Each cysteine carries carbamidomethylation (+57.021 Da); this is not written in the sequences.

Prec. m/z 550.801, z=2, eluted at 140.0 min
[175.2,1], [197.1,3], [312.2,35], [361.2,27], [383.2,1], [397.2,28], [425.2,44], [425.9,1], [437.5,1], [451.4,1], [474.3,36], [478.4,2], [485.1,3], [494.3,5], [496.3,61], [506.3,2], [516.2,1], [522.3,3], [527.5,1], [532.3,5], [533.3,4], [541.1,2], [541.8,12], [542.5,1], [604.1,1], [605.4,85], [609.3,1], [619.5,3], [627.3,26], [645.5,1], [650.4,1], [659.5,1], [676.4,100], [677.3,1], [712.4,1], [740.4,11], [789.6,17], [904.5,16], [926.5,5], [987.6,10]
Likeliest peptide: none found

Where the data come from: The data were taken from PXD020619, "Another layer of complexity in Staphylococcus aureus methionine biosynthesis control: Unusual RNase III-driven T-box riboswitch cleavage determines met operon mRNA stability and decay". This one is from Staphylococcus aureus subsp. aureus str. Newman. Proteins were cut into peptides with trypsin. Fragmentation | CID. Low-resolution MS/MS; allow 0.5 m/z on fragment masses.